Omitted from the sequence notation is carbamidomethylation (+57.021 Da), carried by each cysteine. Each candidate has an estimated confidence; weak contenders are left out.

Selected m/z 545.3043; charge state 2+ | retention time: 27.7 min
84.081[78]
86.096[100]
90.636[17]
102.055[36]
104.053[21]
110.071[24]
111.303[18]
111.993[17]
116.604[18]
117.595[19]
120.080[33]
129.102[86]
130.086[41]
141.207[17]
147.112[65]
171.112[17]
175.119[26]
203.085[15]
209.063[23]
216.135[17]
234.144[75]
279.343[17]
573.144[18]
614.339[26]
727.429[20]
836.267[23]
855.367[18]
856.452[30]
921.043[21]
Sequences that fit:
#1 RAVTWLESK | 0.99
PTMs: none
Chemical formula: C49H80N14O14
Matched intensity: 56%
Cleavages seen: 3 of 8
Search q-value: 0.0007
Source protein: Squalene--hopene cyclase (shc, A0A0K2G895)
Position in protein: 591-599
Order taken from the database: R1-W5, L6-E7
Peak annotations: immonium K-NH3 = 84.081, immonium L/I = 86.096, immonium E = 102.055, y(1)-H2O = 129.102, y(1)-NH3 = 130.086, y(1) = 147.112, y(2)-H2O = 216.135, y(2) = 234.144, b(5) = 614.339

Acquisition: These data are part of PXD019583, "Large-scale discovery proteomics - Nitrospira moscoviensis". The analysed material came from Nitrospira moscoviensis. Sample conditions: run type: fraction series; strain: M-1; genome: NZ_CP011801.1; material: cells; medium: NOB mineral salts medium with nitrite; setting: membrane bioreactor, steady state; extract: soluble protein fraction, high pH reversed-phase fractionated; fraction: high pH fraction 4. Digestion of the proteins employed trypsin. Instrument: Q Exactive.